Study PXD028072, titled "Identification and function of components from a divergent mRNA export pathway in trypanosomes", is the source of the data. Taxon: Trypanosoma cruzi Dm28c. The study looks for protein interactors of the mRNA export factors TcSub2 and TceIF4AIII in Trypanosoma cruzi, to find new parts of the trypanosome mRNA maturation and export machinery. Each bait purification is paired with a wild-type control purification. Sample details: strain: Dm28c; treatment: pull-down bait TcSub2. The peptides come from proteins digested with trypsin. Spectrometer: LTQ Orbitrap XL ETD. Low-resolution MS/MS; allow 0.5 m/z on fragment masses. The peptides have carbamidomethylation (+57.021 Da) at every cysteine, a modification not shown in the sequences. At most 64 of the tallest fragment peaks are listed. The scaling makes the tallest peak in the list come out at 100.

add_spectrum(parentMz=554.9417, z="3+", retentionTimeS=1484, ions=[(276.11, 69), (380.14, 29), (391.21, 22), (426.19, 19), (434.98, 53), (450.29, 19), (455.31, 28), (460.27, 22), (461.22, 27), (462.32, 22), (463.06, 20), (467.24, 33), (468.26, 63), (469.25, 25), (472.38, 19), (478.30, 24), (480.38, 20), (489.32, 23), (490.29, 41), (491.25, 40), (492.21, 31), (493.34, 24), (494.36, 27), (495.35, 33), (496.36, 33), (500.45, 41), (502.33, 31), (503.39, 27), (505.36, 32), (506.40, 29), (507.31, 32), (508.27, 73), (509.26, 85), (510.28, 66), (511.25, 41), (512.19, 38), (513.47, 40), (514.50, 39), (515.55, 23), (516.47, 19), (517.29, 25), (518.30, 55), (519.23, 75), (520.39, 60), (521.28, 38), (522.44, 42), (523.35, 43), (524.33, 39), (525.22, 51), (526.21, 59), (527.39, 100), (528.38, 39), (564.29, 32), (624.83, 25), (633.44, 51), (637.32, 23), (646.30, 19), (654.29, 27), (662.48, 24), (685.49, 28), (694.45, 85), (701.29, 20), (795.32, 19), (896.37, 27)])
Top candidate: TGKTEHLTSAM(ox)VDTR
Confidence in the match: 0.99
Not ruled out: -
PTMs: oxidation on M11
Precursor error: -0.6 ppm
Organism: Trypanosoma cruzi
Precursor neutral mass: 1661.803 Da
Fragment matches: b13++ (694.45) | y2 (276.11) | b8++ (434.98) | y4 (490.29) | y9++ (505.36) | b13-H2O++ (685.49) | b6 (654.29) | y8 (896.37) | b5 (517.29) | b9++ (478.30) | y5 (637.32) | y3 (391.21) | y7 (795.32)